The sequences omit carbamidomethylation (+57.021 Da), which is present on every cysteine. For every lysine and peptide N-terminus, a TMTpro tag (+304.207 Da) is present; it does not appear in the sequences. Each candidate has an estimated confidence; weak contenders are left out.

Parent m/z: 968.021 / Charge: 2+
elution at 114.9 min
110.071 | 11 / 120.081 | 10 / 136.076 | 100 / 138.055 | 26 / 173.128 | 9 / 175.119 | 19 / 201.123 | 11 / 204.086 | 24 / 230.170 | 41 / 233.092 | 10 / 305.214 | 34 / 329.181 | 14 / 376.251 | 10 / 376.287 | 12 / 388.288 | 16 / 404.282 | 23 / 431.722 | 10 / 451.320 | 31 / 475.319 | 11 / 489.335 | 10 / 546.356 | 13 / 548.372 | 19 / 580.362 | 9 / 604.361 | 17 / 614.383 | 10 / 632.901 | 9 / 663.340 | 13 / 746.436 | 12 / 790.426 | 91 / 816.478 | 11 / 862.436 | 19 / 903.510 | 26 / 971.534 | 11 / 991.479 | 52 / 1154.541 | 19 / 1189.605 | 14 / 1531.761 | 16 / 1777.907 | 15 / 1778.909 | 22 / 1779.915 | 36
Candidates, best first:
1) VAAAESMPLLLECAR	probable, 90%
Elemental formula: C77[13C]7H144N20[15N]2O25S2
Monoisotopic mass: 1934.0290 Da
Share of listed intensity explained: 19%
Cleavages seen: 6 of 14
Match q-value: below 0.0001
From protein: Importin-5 (IPO5, O00410)
Position in protein: 721-735
Organism: Homo sapiens
Stretches of unproven order: A4-E5, S6-M7, P8-A14
Identified fragments:
110.071 | 11 (?) / 120.081 | 10 (?) / 136.076 | 100 (?) / 138.055 | 26 (?) / 173.128 | 9 (?) / 175.119 | 19 (y_1) / 201.123 | 11 (?) / 204.086 | 24 (?) / 230.170 | 41 (?) / 233.092 | 10 (?) / 305.214 | 34 (tag ion) / 329.181 | 14 (?) / 376.251 | 10 (?) / 376.287 | 12 (a_1) / 388.288 | 16 (?) / 404.282 | 23 (b_1) / 431.722 | 10 (?) / 451.320 | 31 (?) / 475.319 | 11 (b_2) / 489.335 | 10 (?) / 546.356 | 13 (b_3) / 548.372 | 19 (?) / 580.362 | 9 (?) / 604.361 | 17 (?) / 614.383 | 10 (?) / 632.901 | 9 (?) / 663.340 | 13 (?) / 746.436 | 12 (b_5) / 790.426 | 91 (?) / 816.478 | 11 (?) / 862.436 | 19 (?) / 903.510 | 26 (?) / 971.534 | 11 (y_8) / 991.479 | 52 (?) / 1154.541 | 19 (?) / 1189.605 | 14 (y_10) / 1531.761 | 16 (y_14) / 1777.907 | 15 (?) / 1778.909 | 22 (?) / 1779.915 | 36 (?)

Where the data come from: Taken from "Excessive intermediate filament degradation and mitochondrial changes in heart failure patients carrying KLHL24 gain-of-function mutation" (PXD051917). Sample origin: Homo sapiens. Protein digestion was performed with trypsin. MS/MS on Orbitrap Exploris 480, fragmentation by HCD.